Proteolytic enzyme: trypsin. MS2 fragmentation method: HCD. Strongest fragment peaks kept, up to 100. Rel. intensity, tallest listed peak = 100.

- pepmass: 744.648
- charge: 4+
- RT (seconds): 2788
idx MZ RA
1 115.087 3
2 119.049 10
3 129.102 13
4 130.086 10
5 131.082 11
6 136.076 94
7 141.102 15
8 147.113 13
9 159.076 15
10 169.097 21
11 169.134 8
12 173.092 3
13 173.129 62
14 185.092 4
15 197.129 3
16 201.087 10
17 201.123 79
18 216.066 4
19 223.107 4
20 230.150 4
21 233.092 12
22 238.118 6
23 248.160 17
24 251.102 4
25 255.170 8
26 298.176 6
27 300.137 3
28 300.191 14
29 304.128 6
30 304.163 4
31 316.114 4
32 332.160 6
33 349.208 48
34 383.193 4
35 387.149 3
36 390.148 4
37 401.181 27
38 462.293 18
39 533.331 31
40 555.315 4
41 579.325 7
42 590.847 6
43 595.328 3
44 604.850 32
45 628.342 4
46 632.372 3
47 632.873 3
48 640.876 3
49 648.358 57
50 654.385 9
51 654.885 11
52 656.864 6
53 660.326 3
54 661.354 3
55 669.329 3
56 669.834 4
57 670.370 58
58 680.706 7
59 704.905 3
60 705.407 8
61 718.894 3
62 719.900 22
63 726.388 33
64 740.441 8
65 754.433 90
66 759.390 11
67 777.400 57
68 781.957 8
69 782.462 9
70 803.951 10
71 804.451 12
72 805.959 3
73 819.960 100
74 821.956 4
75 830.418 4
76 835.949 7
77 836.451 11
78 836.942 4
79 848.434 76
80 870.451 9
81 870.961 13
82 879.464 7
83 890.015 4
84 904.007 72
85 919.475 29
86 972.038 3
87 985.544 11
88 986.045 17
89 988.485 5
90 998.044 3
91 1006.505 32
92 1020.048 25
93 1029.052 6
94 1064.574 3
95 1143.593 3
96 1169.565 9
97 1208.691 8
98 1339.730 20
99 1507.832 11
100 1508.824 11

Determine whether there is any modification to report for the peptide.
Modifications to report: none.

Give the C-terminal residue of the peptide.
The residue is lysine (K).

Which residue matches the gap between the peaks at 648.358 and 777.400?
Subtraction gives 129.042, which matches the residue mass of glutamate (E) (129.043).

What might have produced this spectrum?
TVVPVTKHRGYLGVMPAYSAAEDALTTK [almost certain, 99%]

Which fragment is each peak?
129.102 y1-18, 130.086 y1-17, 131.082 internal-SA-28, 136.076 imm. Y, 141.102 internal-PA-28, 147.113 y1, 159.076 internal-SA, 169.097 internal-PA, 169.134 internal-VP-28, 173.092 internal-AE-28, 173.129 a2, 197.129 internal-VP, 201.087 internal-AE, 201.123 b2, 223.107 internal-YS-28, 230.150 y2-18, 233.092 internal-YS-18, 248.160 y2, 251.102 internal-YS, 298.176 internal-PVT, 300.137 internal-MPA, 300.191 b3, 316.114 internal-AED, 332.160 internal-PAY, 349.208 y3, 387.149 internal-AAED, 462.293 y4, 533.331 y5, 579.325 b16^3+, 648.358 y6, 660.326 y13-18^2+, 669.329 y13^2+, 669.834 y13^2+ isotope, 704.905 b13^2+, 754.433 b14^2+, 759.390 y7-18, 777.400 y7, 819.960 b15^2+, 830.418 y8-18, 848.434 y8, 904.007 b17^2+, 919.475 y9, 985.544 b18^2+, 986.045 b18^2+ isotope, 988.485 y10-18, 1006.505 y10, 1020.048 b19-18^2+, 1029.052 b19^2+, 1064.574 b20^2+, 1169.565 y11

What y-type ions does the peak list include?
y1, y2, y3, y4, y5, y6, y7, y8, y9, y10, y11 and y13.

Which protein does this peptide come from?
Ketimine reductase mu-crystallin (CRYM, Q14894), residues 48 to 75.